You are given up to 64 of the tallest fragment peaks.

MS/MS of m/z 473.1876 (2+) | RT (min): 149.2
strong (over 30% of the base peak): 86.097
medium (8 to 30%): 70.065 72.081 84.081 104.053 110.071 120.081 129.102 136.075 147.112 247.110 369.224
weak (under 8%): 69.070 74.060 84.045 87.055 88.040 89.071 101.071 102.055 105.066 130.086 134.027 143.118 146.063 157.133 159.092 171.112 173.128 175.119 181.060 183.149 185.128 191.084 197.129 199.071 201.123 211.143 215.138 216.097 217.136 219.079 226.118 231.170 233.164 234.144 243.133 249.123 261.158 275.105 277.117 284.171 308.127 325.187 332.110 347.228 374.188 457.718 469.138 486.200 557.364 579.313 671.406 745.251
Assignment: LSFEC[+58.0055]C[+58.0055]K
Confidence: 95%
Precursor error: -1.4 ppm; From protein: Ribonuclease inhibitor (RNH1, F7HNE6); Organism: Callithrix jacchus; Observed mass: 944.361 Da; Residues the ladder does not order: L1-S2, F3-E4
Annotation: 147.112 (y1), 308.127 (y2), 469.138 (y3), 745.251 (y5), 201.123 (b2), 129.102 (y1-H2O), 130.086 (y1-NH3), 173.128 (a2), 84.045 (imm(E-H2O)), 84.081 (imm(K-NH3)), 86.097 (imm(L/I)), 102.055 (imm(E)), 120.081 (imm(F))
Apparently also in the isolation window: IC[+58.0055]NPIISK (2+, m/z 473.26): 234.144 (y2), 275.105 (b2), 347.228 (y3), 486.200 (b4), 557.364 (y5), 671.406 (y6)

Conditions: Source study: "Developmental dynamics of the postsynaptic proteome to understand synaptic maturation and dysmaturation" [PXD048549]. The study covers Callithrix jacchus and Mus musculus. Sample conditions: health: normal; time: adult; extract: postsynaptic density fraction. Digestion: trypsin. MS2 spectra: HCD, acquired on Q Exactive HF-X.